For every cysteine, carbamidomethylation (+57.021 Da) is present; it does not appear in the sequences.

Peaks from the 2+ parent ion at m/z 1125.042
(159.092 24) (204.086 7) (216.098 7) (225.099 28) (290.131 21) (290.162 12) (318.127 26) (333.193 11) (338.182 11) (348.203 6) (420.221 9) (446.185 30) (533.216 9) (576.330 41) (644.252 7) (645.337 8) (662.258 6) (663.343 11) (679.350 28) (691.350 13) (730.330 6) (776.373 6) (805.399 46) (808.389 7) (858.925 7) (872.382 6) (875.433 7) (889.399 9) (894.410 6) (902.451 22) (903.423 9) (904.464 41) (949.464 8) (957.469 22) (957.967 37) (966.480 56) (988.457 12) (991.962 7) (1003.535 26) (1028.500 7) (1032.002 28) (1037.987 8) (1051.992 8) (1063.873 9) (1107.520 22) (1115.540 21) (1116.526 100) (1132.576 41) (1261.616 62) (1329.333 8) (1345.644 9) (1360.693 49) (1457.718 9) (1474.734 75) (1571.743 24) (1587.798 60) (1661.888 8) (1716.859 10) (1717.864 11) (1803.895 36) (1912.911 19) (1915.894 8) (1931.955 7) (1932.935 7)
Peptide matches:
* WMQSELNVEEVVNDRSWK: 0.99
PTMs: none; Chemical formula: C98H149N27O32S; Explained intensity: 77%; Source protein: Protein MIX23 (Mix23, Q8R3Q6); Taxon: Mus musculus
Matched peaks: y2 at 333.193; y3 at 420.221; y4 at 576.330; y5 at 691.350; y6 at 805.399; y7 at 904.464; y8 at 1003.535; y9 at 1132.576; y10 at 1261.616; y11 at 1360.693; y12 at 1474.734; y13 at 1587.798; y14 at 1716.859; y14++ at 858.925; y15 at 1803.895; y15++ at 902.451; y16 at 1931.955; y16++ at 966.480; y17++ at 1032.002; b2 at 318.127; b3 at 446.185; b4 at 533.216; b5 at 662.258; b7 at 889.399; b8 at 988.457; b17++ at 1051.992; y9-NH3 at 1115.540; y12-NH3 at 1457.718; y16-H2O++ at 957.469; y16-NH3++ at 957.967; b5-H2O at 644.252; a2 at 290.131; prec-NH3++ at 1116.526; internal-QS at 216.098; imm(W) at 159.092; y14 iso1 at 1717.864

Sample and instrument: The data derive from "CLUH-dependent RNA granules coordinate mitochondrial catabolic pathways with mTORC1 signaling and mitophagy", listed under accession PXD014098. The sample is from Mus musculus. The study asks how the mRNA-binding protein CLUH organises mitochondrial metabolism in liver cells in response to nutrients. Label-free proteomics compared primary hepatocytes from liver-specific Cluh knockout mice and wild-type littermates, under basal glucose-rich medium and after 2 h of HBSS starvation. Conditions of this sample: material: primary hepatocytes; genotype: liver-specific Cluh knockout. Proteins were cut into peptides with trypsin. Instrument: Q Exactive, HCD.